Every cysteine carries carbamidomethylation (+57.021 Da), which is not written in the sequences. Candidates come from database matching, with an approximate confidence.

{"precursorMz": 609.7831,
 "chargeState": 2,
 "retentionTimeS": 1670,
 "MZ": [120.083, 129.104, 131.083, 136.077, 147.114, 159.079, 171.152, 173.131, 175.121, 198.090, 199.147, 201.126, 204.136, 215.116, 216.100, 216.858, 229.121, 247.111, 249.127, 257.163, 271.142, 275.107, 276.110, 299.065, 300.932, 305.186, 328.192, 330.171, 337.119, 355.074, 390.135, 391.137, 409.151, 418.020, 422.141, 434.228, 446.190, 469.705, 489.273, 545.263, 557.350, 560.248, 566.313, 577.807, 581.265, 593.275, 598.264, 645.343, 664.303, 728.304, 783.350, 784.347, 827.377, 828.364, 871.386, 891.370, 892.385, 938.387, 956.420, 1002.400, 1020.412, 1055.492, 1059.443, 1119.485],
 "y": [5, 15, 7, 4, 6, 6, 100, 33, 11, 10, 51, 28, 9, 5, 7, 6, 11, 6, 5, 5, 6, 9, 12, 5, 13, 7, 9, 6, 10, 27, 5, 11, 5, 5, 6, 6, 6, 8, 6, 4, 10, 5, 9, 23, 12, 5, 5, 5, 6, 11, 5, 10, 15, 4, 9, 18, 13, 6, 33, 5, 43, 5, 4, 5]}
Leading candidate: VVEYM(ox)M(ox)ETGK, 0.99
Formula: C51H83N11O19S2; Precursor error: +17.1 ppm; Explained intensity: 46%; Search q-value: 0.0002; Observed mass: 1217.552 Da; Residues whose order the peaks leave open: none
Interpreted peaks: 171.152 is a2+, 199.147 is b2+, 1020.412 is y8+, 956.420 is y8-CH4SO+, 891.370 is y7+, 129.104 is y1-H2O+, 581.265 is y5+, 728.304 is y6+, 204.136 is y2+, 328.192 is b3+, 305.186 is y3+, 434.228 is y4+, 147.114 is y1+, 446.190 is y7++, 664.303 is y6-CH4SO+, 1002.400 is y8-H2O+, 1119.485 is y9+, 560.248 is y9++, 136.077 is immonium Y

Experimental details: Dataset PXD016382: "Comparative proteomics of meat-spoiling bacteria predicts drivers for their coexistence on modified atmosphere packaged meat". Sample conditions: material: bacterial cells; medium: meat simulation medium; time: exponential growth phase. enzyme=trypsin. The spectra come from Q Exactive HF-X, and fragmentation was by HCD.